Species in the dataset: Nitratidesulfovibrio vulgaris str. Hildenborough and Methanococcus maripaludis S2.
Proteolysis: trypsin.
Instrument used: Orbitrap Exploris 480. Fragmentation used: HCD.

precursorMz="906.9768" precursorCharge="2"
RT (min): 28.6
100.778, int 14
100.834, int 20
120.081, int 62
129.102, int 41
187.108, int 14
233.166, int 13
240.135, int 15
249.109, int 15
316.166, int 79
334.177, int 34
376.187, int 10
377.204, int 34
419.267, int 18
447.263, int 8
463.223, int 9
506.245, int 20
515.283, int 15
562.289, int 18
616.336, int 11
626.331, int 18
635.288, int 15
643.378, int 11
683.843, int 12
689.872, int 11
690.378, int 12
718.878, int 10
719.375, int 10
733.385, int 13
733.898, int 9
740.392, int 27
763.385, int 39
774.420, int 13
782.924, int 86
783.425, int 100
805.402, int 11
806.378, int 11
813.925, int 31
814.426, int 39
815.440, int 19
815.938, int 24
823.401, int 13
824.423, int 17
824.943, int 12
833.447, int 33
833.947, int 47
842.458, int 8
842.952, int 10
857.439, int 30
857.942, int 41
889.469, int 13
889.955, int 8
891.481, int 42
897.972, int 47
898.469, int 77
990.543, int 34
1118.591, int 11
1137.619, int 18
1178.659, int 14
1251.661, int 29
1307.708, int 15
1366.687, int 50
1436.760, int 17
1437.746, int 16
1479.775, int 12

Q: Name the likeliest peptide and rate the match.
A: VSFIDNFVKKEEKTE (almost certain)

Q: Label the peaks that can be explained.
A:
120.081: immonium F
187.108: b2
249.109: y2
316.166: b3-H2O
334.177: b3
376.187: int FID
377.204: y3
419.267: a4
447.263: b4
463.223: int SFID
506.245: y4
515.283: int KKEE
562.289: b5
626.331: y10++
635.288: y5
683.843: y11++
718.878: b12++
719.375: b12++ M+1
740.392: y12++
763.385: y6
782.924: b13++
783.425: b13++ M+1
806.378: b7-NH3
813.925: y13++
814.426: y13++ M+1
823.401: b7
824.943: b14-NH3++
833.447: b14++
833.947: b14++ M+1
857.439: y14++
857.942: y14++ M+1
891.481: y7
897.972: precursor-H2O++
898.469: precursor-NH3++
990.543: y8
1137.619: y9
1178.659: b10
1251.661: y10
1307.708: b11
1366.687: y11
1479.775: y12

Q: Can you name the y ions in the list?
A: y2, y3, y4, y5, y6, y7, y8, y9, y10, y11, y12, y13 and y14.

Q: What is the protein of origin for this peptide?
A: peptidylprolyl isomerase (slyD, Q6LZQ2, Methanococcus maripaludis), residues 214 to 228.

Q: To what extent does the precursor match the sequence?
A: The calculated value is m/z 906.9725, and the resulting error is +4.7 ppm.

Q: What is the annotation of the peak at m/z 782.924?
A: m/z 782.924 = b13++; the first 13 residues (VSFIDNFVKKEEK), charge 2+.